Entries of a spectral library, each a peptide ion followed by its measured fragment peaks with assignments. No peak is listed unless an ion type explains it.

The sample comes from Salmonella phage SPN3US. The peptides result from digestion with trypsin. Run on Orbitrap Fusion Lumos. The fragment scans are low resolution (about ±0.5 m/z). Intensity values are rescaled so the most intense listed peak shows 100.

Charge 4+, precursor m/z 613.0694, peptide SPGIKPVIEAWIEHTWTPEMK
129.2 (100) "y(1)-H2O"
147.2 (36) "y(1)"
157.2 (68) "a(2)"
159.1 (46) "W immonium"
185.2 (38) "b(2)"
278.2 (56) "y(2)"
355.2 (26) "b(4)"
396.4 (22) "y(6)^2"
504.4 (79) "y(4)"
505.4 (22) "y(4) 13C"
515.4 (32) "y(8)^2"
605.3 (25) "y(5)"
636.5 (51) "y(10)^2"
679.5 (97) "b(7)"
680.5 (23) "b(7) 13C"
729.4 (75) "y(11)^2"
764.8 (79) "y(12)^2"
788.3 (26) "y(20)^3"
791.4 (24) "y(6)"
792.5 (37) "b(8)"
829.5 (82) "y(13)^2"
892.4 (35) "y(7)"
984.1 (46) "y(16)^2"
Confidence: secure